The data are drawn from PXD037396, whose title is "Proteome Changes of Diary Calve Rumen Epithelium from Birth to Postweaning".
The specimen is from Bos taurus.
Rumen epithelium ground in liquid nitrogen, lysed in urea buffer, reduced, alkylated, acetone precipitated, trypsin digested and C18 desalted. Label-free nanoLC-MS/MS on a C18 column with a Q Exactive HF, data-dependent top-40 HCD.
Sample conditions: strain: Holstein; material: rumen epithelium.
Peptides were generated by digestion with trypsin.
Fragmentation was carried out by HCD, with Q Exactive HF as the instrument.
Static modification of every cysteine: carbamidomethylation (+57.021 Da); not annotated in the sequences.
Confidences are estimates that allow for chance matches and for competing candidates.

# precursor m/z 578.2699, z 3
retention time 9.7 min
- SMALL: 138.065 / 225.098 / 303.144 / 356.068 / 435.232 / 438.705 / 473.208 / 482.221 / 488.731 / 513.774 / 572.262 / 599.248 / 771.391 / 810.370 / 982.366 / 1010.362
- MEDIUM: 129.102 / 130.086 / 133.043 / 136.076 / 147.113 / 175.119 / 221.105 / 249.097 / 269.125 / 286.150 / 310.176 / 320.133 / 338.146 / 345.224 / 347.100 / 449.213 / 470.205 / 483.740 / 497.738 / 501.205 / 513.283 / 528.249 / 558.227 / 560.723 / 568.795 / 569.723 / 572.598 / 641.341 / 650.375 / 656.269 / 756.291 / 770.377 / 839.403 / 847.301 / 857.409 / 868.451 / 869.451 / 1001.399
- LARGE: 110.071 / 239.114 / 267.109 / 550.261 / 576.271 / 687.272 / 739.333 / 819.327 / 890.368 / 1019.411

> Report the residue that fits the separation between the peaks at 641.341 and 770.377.
The difference is 129.036, which corresponds to glutamate (E), residue mass 129.043.

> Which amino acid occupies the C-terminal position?
R = arginine.

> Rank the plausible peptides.
  NRQELESHYGQTDR: 99%

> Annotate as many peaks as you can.
  110.07 imm. H
  136.08 imm. Y
  175.12 y1
  438.71 y7++
  473.21 y8-H2O++
  482.22 y8++
  488.73 b8-H2O++
  497.74 b8++
  528.25 b4
  572.26 parent-H2O+++
  572.60 parent-NH3+++
  576.27 y5
  641.34 b5
  739.33 y6
  770.38 b6
  839.40 b7-H2O
  857.41 b7
Looks chimeric with: HEAYGECYK (2+), giving y1 147.11, b2 267.11, y2 310.18, b3 338.15, y3 470.21, b4 501.21, b5 558.23, y4 599.25, y5 656.27, b6 687.27, y6 819.33, b7 847.30, y7 890.37, b8 1010.36, y8 1019.41